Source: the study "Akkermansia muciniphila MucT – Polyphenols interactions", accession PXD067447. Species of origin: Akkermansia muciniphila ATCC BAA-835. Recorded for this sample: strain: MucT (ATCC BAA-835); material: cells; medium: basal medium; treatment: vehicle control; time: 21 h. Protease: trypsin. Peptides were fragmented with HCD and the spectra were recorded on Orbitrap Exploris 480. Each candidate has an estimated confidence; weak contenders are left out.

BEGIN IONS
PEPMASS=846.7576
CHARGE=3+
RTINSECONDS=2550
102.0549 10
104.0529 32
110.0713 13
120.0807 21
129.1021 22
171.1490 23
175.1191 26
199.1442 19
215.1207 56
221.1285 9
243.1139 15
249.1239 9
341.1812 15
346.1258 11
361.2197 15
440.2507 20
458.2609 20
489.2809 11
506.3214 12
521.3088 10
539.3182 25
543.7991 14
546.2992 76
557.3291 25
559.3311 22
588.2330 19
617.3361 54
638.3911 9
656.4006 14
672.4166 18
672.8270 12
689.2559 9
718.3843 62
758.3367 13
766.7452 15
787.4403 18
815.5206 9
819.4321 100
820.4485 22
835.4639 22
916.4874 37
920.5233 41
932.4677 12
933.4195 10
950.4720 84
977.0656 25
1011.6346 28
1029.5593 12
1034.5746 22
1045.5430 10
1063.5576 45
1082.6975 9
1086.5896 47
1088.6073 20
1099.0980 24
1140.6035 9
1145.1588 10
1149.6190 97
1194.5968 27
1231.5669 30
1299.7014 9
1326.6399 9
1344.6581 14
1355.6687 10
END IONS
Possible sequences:
#1 VVSATVVSDEDELMLMTTAGQSVR: 0.99
Chemical formula: C105H180N28O40S2 | Calculated monoisotopic mass: 2537.2353 Da | Precursor mass error: +6.2 ppm | Intensity explained: 50% | Source protein: DNA topoisomerase (ATP-hydrolyzing) (Amuc_1286, B2URM6) | Position in protein: 786-809 | Protein's organism: Akkermansia muciniphila | Residues whose order the peaks leave open: S3-T5, S8-E12, S22-V23
Interpreted peaks:
- immonium E, 102.0549
- immonium M, 104.0529
- a2, 171.1490
- y1, 175.1191
- b2, 199.1442
- y3, 361.2197
- b5-H2O, 440.2507
- b5, 458.2609
- y4, 489.2809
- b6-H2O, 539.3182
- y5, 546.2992
- b6, 557.3291
- y6, 617.3361
- b7-H2O, 638.3911
- b7, 656.4006
- y7, 718.3843
- y8, 819.4321
- y9-H2O, 932.4677
- y17-NH3++, 933.4195
- y9, 950.4720
- y10-H2O, 1045.5430
- y10, 1063.5576
- y11, 1194.5968
- b12, 1231.5669
- b13-H2O, 1326.6399
- b13, 1344.6581